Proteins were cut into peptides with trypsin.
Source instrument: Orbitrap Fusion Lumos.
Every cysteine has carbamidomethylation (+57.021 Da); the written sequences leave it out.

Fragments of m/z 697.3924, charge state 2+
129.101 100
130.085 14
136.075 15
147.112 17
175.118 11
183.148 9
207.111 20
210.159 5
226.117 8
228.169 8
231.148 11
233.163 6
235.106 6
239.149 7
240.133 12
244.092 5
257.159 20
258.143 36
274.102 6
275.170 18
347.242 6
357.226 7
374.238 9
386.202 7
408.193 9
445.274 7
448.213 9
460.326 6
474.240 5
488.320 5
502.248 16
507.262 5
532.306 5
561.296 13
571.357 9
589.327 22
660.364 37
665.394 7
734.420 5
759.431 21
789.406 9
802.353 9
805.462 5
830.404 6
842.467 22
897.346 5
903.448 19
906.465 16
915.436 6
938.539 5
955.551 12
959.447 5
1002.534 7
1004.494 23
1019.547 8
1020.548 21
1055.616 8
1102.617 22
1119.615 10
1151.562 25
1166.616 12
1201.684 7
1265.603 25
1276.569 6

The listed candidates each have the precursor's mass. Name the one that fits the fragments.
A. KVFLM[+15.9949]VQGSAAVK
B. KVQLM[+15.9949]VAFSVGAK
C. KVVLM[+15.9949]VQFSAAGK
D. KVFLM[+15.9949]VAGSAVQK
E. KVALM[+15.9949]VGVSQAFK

Option: D; peptide: KVFLM[+15.9949]VAGSAVQK. The matched b and y ions number 10 for A, 7 for B, 5 for C, 17 for D and 3 for E.

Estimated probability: 99%
Matched peaks:
y1 +K: 147.11
y2 +Q: 275.17
y3 +V: 374.24
y4 +A: 445.27
y5 +S: 532.31
y6 +G: 589.33
y7 +A: 660.36
y8 +V: 759.43
y9 +M[+15.9949]: 906.47
y10 +L: 1019.55
y11 +F: 1166.62
b2 +KV: 228.17
b4 +FL: 488.32
b6 +M[+15.9949]V: 734.42
b7 +A: 805.46
b10 +GSA: 1020.55
b11 +V: 1119.62
y1-H2O: 129.10
y1-NH3: 130.09
y2-H2O: 257.16
y2-NH3: 258.14
y9-CH4SO: 842.47
y10-CH4SO: 955.55
y11-CH4SO: 1102.62
y12-CH4SO: 1201.68
b2-H2O: 210.16
b3-H2O: 357.23
b5-CH4SO: 571.36
b10-H2O: 1002.53
b11-CH4SO: 1055.62
a3: 347.24
a4: 460.33
prec-CH4SO++: 665.39
int. SAVQ: 386.20
int. FLM[+15.9949]: 408.19
int. VFLM[+15.9949]: 507.26